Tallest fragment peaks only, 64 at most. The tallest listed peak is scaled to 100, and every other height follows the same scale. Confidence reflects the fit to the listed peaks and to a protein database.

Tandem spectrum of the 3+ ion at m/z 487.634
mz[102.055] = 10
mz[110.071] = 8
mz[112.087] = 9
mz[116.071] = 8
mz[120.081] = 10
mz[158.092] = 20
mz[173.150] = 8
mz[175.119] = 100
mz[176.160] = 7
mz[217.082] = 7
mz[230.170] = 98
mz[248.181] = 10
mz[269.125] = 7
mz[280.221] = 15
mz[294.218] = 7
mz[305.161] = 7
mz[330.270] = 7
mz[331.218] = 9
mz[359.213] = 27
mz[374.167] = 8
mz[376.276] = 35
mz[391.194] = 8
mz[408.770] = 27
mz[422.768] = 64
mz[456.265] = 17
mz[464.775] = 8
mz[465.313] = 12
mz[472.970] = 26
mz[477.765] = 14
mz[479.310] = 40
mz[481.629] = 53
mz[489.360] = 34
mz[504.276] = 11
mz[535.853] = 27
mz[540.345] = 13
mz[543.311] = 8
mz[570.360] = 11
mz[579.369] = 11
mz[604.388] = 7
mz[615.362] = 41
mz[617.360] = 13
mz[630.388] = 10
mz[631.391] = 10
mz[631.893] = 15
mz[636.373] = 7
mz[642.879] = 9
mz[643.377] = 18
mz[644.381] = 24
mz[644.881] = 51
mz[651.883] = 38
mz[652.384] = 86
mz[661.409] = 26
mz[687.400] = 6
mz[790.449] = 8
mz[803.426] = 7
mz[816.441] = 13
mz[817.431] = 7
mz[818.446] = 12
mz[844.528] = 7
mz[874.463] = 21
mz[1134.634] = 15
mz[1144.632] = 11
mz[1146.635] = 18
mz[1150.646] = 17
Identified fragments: {"y1+": 175.119, "y3+": 391.194, "y4+": 504.276, "y5+": 617.360, "y7+": 803.426, "y8+": 874.463, "b1++": 294.218, "b4+": 844.528, "b4++": 422.768, "b5++": 479.310, "b6++": 535.853, "b7++": 579.369, "y1-NH3+": 158.092, "y3-NH3+": 374.167, "b7-H2O++": 570.360, "p-H2O+++": 481.629, "immonium E": 102.055, "immonium R-NH3": 112.087, "intact tag": 230.170}
Top candidate: (tmt)-K(tmt)AGEILSER (confidence 99%)
Formula: C58[13C]8H115N15[15N]2O19
Monoisotopic mass: 1459.8764 Da
Explained intensity: 41%
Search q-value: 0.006
Source protein: Nebulin (Neb, A0A571BF58)
Order not shown by the fragments: G3-E4

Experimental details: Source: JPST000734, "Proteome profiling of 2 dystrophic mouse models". organism=Mus musculus. Experimental condition: strain: C57BL/6 background; material: tibialis anterior muscle; health: mixed: healthy and Duchenne muscular dystrophy models; time: 16 weeks of age; multiplexed genotypes: wild type, mdx, mdx52 (3 mice each). Digestion enzyme: trypsin. Peptides were fragmented with HCD and the spectra were recorded on Q Exactive.